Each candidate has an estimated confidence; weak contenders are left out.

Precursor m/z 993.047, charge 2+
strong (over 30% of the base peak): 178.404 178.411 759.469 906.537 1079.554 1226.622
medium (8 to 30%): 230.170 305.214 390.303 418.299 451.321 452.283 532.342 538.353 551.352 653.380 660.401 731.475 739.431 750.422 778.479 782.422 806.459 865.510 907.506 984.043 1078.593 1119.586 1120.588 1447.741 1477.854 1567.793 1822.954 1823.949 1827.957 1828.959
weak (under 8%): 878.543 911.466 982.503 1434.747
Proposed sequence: (tmtpro)-INQVFPAEEDSK(tmtpro) [0.99]
Modified residues: a TMTpro tag on the N-terminus and a TMTpro tag on K12
Elemental formula: C76[13C]14H143N17[15N]4O28
Monoisotopic mass: 1984.0763 Da
Share of listed intensity explained: 50%
Cleavages seen: 11 of 11
Source protein: Unconventional myosin-VI (MYO6, Q9UM54)
Taxon: Homo sapiens
Identified fragments: 305.214 [whole tag] | 390.303 [a1] | 418.299 [b1] | 451.321 [y1] | 532.342 [b2] | 538.353 [y2] | 653.380 [y3] | 660.401 [b3] | 731.475 [a4] | 759.469 [b4] | 782.422 [y4] | 878.543 [a5] | 906.537 [b5] | 911.466 [y5] | 982.503 [y6] | 984.043 [prec-H2O^2] | 1079.554 [y7] | 1226.622 [y8] | 1447.741 [b10] | 1567.793 [y11]

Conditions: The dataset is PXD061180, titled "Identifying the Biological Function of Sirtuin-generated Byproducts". The sample was prepared from Homo sapiens. Conditions of this sample: strain: HCT116; material: cell lysate; extract: soluble fraction after 48-58 °C heat gradient; multiplexed treatments: water control, O-acetyl-ADP-ribose, ADP-ribose, nicotinamide, NAD, AMP (1 mM each). Protein cleavage by trypsin. The spectra come from Orbitrap Fusion Lumos, and fragmentation was by HCD.